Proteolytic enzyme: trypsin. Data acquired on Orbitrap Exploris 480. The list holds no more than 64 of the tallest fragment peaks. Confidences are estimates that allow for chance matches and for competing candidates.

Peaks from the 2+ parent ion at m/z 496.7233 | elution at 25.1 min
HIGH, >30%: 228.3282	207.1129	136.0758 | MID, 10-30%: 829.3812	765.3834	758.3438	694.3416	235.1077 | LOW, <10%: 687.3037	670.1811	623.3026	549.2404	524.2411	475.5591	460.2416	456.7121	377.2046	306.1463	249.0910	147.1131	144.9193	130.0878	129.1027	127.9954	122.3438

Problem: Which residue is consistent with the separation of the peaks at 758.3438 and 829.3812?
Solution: The residue matching the gap of 71.0374 is alanine (A), residue mass 71.0371.

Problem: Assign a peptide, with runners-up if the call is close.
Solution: YAAYM(ox)TEK
Confidence in the match: 99%
Alternative assignments: -

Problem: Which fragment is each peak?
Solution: {"y1": 147.11, "y3": 377.20, "y4": 524.24, "y5": 687.30, "y6": 758.34, "y7": 829.38, "b2": 235.11, "b3": 306.15, "y1-H2O": 129.10, "y1-NH3": 130.09, "y4-CH4SO": 460.24, "y5-CH4SO": 623.30, "y6-CH4SO": 694.34, "y7-CH4SO": 765.38, "a2": 207.11, "internal-M(ox)T": 249.09, "immonium Y": 136.08}